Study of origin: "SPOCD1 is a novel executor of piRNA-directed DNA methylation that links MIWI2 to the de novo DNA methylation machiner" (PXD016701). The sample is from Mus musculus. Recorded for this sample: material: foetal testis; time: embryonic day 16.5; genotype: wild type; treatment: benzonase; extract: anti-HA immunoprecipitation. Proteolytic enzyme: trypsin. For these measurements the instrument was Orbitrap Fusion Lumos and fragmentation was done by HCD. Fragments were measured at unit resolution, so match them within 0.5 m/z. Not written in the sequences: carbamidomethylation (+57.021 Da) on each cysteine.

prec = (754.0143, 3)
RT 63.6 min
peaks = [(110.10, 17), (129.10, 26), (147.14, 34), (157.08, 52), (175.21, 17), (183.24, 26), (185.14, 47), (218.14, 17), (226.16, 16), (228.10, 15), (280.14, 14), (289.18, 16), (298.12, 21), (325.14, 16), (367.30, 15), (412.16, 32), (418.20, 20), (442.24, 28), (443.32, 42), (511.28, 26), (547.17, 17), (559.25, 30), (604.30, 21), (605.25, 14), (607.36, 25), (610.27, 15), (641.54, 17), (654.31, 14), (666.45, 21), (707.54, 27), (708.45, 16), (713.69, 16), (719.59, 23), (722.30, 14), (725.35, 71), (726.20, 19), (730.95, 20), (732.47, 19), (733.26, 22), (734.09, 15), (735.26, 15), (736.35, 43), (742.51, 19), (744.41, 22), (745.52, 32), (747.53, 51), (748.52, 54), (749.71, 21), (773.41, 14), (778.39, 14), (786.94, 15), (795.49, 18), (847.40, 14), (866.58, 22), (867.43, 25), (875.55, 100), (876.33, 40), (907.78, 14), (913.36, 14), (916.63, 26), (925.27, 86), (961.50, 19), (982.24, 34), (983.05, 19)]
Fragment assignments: 147.14 -> y(1) +K, 218.14 -> y(2) +A, 289.18 -> y(3) +A, 418.20 -> y(4) +E, 547.17 -> y(5) +E, 733.26 -> y(6) +W, 367.30 -> y(6)^2, 847.40 -> y(7) +N, 961.50 -> y(8) +N, 666.45 -> y(11)^2 +NKQ, 730.95 -> y(12)^2 +E, 795.49 -> y(13)^2 +E, 875.55 -> y(14)^2 +C, 925.27 -> y(15)^2 +V, 982.24 -> y(16)^2 +N, 725.35 -> y(18)^3 +PL, 185.14 -> b(2) +SP, 298.12 -> b(3) +L, 412.16 -> b(4) +N, 511.28 -> b(5) +V, 707.54 -> b(12)^2, 129.10 -> y(1)-H2O, 280.14 -> b(3)-H2O, 654.31 -> b(6)-NH3, 157.08 -> a(2)
Match: SPLNVCEENKQNNWEEAAK
ID confidence: 0.99
Elemental formula: C94H146N28O35S
Monoisotopic mass: 2259.0226 Da
Explained intensity: 47%
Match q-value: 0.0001
Neutral mass: 2259.021 Da
Order taken from the database: N9-Q11